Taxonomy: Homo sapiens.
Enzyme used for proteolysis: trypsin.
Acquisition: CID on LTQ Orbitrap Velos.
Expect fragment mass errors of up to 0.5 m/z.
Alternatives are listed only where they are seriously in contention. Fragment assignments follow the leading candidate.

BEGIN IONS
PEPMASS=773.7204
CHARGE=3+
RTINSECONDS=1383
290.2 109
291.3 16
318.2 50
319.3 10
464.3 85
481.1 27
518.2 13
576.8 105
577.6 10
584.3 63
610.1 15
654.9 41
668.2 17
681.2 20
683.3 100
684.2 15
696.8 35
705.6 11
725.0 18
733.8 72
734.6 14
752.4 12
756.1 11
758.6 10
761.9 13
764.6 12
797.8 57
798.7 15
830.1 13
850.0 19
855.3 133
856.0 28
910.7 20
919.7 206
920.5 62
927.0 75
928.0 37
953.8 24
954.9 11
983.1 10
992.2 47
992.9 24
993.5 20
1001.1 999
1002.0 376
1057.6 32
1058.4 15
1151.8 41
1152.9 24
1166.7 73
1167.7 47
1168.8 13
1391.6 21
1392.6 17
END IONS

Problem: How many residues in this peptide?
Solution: The peptide has 19 residues.

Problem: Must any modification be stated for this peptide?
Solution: Yes. The peptide carries the following: carbamidomethylation on the N-terminus.

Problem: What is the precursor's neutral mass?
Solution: First m/z − 1.00728, then × 3: 2318.139 Da.

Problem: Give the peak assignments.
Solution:
- 1001.1: y17++
- 919.7: y16++
- 855.3: y15++
- 290.2: a2
- 576.8: y10++
- 683.3: y12++
- 464.3: y8++
- 584.3: b9++
- 797.8: y14++
- 318.2: b2
- 654.9: y11++
- 696.8: b11++
- 910.7: y8-NH3

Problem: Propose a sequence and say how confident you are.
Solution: (cam)-FLYEDQTGRPQPPSQPVFR
ID confidence: strong
Competing matches: n/a

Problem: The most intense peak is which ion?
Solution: The ion y17++ gives the peak at m/z 1001.1; it corresponds to the last 17 residues (YEDQTGRPQPPSQPVFR), charge 2+.

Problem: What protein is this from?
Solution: Collagen alpha-2(XI) chain (COL11A2, P13942), residues 122 to 140.